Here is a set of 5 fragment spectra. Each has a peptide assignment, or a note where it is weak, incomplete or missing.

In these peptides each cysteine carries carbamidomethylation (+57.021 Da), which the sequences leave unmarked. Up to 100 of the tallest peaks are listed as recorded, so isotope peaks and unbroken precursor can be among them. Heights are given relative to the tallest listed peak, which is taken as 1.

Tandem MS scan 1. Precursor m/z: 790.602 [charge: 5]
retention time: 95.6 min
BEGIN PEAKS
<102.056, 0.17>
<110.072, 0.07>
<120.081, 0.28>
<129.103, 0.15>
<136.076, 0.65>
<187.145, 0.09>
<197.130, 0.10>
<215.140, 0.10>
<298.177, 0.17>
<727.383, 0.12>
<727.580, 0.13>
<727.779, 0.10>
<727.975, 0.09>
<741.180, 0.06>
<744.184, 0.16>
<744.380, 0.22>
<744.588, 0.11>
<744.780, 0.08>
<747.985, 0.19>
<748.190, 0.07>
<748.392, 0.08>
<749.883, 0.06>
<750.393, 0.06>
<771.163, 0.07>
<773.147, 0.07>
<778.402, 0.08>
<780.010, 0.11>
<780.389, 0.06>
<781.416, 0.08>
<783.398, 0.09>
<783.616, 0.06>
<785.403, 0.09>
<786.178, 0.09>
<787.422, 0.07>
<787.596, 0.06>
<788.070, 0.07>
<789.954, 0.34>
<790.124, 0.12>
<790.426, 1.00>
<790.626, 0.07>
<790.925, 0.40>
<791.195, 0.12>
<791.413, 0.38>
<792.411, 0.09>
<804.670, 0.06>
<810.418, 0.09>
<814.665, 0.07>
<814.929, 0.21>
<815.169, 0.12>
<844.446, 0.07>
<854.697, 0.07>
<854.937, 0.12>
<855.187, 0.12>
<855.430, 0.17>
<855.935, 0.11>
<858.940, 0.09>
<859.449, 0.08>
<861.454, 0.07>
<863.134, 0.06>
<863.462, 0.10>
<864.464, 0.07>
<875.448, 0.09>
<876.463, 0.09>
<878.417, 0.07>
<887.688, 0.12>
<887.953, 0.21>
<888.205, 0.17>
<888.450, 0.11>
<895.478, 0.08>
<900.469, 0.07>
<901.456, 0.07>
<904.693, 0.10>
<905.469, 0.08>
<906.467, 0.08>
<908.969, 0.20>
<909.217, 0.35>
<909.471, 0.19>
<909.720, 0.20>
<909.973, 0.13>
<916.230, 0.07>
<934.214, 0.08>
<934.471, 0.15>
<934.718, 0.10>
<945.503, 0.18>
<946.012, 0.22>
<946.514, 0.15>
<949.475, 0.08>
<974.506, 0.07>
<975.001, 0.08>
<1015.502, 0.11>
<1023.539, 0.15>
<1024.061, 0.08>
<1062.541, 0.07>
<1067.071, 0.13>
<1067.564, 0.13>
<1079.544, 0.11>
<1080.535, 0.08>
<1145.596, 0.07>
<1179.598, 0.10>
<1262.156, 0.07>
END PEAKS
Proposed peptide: LTTPTYGDLN(+0.98)HLVSATMSGVTTCLRFPGQLNADLRK (prob. 30%); LTTPTYGDLNHLVSATMSGVTTCLRFPGQLNADLRK isolated at M+1 (prob. 25%); something else (prob. 45%)
The extra dalton could be deamidation or an isotope peak.
Marked peaks for the first candidate: Imm-Y 136.076, Imm-F 120.081, y16^2 isotope 946.012, y16^2 945.503, b3-18 298.177, y16^2 2nd isotope 946.514, y18^2 1023.539, y1-18 129.103, y19^2 1067.071, y19^2 isotope 1067.564, b2 215.140, y32^3 1179.598, b2-18 197.130, a2 187.145, b14-18^2 748.392, y23^2 1262.156, y14^2 844.446, Imm-H 110.072

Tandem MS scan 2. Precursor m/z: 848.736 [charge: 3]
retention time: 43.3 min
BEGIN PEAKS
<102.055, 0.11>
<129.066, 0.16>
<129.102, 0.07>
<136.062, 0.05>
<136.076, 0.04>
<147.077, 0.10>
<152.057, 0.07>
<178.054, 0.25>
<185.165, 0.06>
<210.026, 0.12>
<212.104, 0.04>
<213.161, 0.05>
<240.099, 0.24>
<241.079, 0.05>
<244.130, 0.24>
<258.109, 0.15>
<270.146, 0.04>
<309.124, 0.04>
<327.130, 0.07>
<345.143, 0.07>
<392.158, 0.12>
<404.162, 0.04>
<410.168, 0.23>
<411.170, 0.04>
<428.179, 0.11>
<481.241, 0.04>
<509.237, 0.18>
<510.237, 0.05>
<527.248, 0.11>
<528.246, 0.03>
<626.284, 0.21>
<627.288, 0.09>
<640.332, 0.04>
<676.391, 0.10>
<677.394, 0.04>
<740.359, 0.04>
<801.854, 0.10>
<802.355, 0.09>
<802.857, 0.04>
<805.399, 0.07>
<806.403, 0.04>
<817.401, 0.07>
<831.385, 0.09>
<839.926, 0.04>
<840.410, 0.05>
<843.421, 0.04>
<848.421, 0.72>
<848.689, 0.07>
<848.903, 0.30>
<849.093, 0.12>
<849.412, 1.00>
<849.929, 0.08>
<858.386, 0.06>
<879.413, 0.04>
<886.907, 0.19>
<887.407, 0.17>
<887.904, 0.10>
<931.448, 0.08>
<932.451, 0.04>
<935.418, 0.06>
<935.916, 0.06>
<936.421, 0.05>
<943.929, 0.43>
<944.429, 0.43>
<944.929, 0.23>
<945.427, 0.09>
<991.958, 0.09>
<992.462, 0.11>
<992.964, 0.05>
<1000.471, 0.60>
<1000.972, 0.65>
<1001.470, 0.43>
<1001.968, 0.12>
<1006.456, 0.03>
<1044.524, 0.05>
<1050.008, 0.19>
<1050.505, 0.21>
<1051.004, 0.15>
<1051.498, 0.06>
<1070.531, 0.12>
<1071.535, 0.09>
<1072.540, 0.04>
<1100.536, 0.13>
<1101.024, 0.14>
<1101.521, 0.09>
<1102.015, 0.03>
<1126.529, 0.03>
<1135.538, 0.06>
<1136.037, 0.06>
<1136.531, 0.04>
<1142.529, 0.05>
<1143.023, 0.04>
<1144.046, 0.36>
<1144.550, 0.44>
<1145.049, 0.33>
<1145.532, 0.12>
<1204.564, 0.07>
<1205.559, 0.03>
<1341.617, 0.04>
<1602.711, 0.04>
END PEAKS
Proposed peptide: no peptide assigned

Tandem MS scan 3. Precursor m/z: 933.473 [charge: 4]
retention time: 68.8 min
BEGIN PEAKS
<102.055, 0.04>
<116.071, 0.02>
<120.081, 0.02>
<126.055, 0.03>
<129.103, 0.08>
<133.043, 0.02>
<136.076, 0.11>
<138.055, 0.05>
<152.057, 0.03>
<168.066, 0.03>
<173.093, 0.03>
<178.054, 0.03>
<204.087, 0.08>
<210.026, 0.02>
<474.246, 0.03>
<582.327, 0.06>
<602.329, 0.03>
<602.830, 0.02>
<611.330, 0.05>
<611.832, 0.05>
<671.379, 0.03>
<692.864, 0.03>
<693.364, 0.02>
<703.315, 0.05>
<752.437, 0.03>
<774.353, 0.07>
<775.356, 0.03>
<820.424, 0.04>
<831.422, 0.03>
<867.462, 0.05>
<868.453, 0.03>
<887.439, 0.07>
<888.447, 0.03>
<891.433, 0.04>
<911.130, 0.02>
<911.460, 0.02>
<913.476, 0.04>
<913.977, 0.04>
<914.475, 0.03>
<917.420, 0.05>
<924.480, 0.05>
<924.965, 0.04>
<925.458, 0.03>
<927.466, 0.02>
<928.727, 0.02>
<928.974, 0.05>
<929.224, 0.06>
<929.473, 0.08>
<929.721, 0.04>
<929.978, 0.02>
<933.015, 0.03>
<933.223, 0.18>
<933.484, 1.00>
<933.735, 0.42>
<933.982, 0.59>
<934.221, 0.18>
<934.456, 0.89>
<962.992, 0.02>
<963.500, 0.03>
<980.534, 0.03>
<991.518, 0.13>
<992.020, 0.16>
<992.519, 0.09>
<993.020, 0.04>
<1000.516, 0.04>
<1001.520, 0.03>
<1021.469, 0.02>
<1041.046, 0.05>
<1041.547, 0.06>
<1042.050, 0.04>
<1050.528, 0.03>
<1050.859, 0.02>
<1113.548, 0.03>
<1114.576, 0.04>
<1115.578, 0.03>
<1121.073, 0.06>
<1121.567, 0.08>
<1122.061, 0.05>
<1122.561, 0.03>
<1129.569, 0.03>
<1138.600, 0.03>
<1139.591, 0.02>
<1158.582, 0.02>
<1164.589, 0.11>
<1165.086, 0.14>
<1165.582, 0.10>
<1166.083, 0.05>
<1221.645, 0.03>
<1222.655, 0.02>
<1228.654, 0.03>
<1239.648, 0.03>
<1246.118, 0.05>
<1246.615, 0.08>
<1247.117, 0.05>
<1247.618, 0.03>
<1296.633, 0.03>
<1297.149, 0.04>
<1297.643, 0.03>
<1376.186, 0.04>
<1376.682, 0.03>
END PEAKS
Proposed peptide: unknown

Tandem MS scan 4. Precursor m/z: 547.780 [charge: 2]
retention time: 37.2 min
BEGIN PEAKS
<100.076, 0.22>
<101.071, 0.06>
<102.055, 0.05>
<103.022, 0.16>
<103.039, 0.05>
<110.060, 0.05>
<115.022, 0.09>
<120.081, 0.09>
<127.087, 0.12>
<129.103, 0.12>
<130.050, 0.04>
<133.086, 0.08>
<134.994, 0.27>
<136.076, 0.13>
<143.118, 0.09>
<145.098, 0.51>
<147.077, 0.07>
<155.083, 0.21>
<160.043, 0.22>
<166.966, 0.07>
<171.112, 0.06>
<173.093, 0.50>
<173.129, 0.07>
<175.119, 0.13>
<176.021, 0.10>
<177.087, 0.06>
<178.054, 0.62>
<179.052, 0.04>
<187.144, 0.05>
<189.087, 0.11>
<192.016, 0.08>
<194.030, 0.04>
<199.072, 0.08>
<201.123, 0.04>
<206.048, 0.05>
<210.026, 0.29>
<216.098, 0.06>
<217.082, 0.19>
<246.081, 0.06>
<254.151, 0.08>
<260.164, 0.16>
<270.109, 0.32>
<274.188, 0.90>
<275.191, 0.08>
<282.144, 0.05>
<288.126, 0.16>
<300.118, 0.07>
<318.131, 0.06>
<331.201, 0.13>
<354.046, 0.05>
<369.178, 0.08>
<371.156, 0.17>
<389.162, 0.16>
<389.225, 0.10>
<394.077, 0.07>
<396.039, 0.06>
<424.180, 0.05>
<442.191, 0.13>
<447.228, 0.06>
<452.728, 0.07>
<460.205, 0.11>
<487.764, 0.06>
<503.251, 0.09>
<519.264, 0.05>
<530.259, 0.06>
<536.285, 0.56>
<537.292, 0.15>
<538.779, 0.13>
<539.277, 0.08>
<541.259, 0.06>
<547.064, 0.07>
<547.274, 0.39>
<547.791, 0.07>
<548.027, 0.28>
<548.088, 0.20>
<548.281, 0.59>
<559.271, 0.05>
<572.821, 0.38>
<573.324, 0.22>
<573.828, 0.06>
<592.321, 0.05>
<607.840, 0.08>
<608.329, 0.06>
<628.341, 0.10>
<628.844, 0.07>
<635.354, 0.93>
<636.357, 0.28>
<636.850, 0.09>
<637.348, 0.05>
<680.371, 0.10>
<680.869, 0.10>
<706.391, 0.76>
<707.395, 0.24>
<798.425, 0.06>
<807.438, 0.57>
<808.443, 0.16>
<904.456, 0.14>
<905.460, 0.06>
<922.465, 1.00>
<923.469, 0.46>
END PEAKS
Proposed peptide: ATDTAVFDVR (prob. 99%)
Calculated mass: 1093.5404 Da | Share of listed intensity explained: 55% | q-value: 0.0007 | From protein: Multivesicular body subunit 12A (MVB12A, Q96EY5) | Taxon: Homo sapiens | Residues the ladder does not order: A1-T2, F7-D8
Marked peaks: y8 922.465, y5 635.354, y2 274.188, y6 706.391, y7 807.438, y4 536.285, a2 145.098, b2 173.093, y8 isotope 923.469, b3-18 270.109, y5 isotope 636.357, y6 isotope 707.395, b2-18 155.083, TD internal 217.082, b4-18 371.156, y7 isotope 808.443, y4 isotope 537.292, y8-18 904.456, p-18^2 538.779, b5-18 442.191, y1 175.119, b5 460.205, TD-28 internal 189.087, AV-28 internal 143.118, y9-18^2 503.251, Imm-F 120.081, TD-18 internal 199.072, p-18^2 isotope 539.277, y2 isotope 275.191, y8-18^2 452.728, TDT-18 internal 300.118, TDT internal 318.131, y8-18 isotope 905.460, b6-18 541.259, AV internal 171.112, b6 559.271

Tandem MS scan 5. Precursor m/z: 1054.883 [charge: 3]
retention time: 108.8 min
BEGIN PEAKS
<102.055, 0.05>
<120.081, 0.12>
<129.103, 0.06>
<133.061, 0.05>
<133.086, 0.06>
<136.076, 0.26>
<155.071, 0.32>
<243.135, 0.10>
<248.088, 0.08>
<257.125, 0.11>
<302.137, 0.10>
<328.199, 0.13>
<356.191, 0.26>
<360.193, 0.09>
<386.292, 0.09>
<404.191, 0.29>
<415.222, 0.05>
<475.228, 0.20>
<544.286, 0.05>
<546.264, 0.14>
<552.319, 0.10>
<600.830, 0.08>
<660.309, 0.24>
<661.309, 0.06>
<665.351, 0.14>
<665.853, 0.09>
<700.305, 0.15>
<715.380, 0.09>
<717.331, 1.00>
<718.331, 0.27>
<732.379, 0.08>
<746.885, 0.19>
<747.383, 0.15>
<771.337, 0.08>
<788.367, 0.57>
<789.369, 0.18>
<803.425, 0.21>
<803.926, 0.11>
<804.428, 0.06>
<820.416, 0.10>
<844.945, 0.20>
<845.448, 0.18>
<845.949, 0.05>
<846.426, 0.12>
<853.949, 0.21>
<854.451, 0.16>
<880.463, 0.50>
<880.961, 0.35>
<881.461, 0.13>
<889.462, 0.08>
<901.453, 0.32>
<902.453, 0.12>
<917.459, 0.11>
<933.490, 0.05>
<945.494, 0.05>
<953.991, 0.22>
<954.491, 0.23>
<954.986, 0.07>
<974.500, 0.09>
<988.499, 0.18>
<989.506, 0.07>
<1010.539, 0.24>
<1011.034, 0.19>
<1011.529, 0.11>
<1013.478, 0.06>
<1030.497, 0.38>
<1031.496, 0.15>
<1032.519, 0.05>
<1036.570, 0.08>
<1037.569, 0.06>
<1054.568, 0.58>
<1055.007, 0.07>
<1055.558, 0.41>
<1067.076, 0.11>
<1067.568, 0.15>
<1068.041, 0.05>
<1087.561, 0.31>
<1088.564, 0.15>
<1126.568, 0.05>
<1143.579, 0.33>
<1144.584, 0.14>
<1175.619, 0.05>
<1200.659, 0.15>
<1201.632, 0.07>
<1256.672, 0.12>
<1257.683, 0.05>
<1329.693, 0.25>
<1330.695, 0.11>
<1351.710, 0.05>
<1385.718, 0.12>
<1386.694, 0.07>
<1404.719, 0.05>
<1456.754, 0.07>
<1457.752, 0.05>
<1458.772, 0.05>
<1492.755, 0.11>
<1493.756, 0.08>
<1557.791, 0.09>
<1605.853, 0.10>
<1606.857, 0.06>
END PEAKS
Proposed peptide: VGAGAPVYMAAVLEYLTAEILELAGNAARDN (prob. 99%)
Calculated mass: 3161.6067 Da | Share of listed intensity explained: 56% | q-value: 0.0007 | Residues the ladder does not order: V1-A5, P6-V7
Marked peaks: y7 717.331, y8 788.367, y10 1030.497, y11 1143.579, y9 901.453, b12 1087.561, y3 404.191, y7 isotope 718.331, Imm-Y 136.076, b5 356.191, b14 1329.693, y6 660.309, y4 475.228, b11 988.499, y8 isotope 789.369, y7-17 700.305, y10 isotope 1031.496, b12 isotope 1088.564, b13 1200.659, y5 546.264, y11 isotope 1144.584, a5 328.199, y12 1256.672, b9 846.426, y9 isotope 902.453, y13 1385.718, NAA internal 257.125, b10 917.459, b14 isotope 1330.695, b15 1492.755, LE internal 243.135, TAE internal 302.137, b16 1605.853, b7 552.319, y15 1557.791, b8 715.380, PVY internal 360.193, y8-17 771.337, a10 889.462, y2 248.088, b15 isotope 1493.756, b11 isotope 989.506, y14 1456.754, y10-17 1013.478, a2 129.103, b16 isotope 1606.857, y6 isotope 661.309, y1 133.061, Imm-E 102.055, LTAE internal 415.222, y14 isotope 1457.752, y12 isotope 1257.683

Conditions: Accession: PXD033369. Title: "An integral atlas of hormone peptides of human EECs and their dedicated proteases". The sample was prepared from Homo sapiens. The peptides come from proteins digested with trypsin. Instrument of acquisition: Orbitrap Exploris 480.